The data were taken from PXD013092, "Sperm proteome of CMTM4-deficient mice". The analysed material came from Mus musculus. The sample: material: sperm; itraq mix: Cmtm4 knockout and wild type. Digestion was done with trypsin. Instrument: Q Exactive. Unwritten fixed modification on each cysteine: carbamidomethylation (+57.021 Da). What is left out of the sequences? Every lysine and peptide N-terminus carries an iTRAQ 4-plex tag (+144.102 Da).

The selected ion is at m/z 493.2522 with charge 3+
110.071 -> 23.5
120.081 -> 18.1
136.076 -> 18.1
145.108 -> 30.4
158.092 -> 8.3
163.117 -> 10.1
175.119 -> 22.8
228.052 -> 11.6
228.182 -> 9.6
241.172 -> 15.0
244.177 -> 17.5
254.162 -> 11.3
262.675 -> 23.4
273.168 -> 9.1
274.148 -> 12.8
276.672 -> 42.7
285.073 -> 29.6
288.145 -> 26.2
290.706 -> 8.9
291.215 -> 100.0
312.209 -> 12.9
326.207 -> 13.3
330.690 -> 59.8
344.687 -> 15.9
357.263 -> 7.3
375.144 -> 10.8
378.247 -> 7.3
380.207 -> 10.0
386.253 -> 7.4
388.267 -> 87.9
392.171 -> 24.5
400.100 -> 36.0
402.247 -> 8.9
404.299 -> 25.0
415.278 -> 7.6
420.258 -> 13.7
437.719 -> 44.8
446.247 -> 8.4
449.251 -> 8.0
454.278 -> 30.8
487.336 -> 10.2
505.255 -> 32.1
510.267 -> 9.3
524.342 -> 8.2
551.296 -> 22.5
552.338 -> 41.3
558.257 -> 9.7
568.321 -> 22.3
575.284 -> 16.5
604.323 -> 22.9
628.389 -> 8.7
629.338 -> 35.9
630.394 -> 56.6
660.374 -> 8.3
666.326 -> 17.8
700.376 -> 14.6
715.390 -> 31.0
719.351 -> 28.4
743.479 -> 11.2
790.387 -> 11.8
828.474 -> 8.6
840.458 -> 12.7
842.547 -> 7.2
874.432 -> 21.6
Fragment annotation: intact tag at 145.108 | y1-NH3 at 158.092 | y1 at 175.119 | b3^2+ at 288.145 | b4^2+ at 344.687 | y3-NH3 at 375.144 | b5^2+ at 380.207 | y3 at 392.171 | b6^2+ at 437.719 | y4 at 505.255 | b3-NH3 at 558.257 | b3 at 575.284 | y5 at 604.323 | y6 at 719.351 | y7 at 790.387 | b6 at 874.432
Rank 1: RCNLADVLCGR - 99%
Modified residues: only the fixed ones | Bond coverage: 7 of 10 | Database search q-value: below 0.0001 | Protein match: A disintegrin and metallopeptidase domain 34 (Adam34, A2RSG8) | Residues: 553-563 | Taxon: Mus musculus | Precursor neutral mass: 1476.735 Da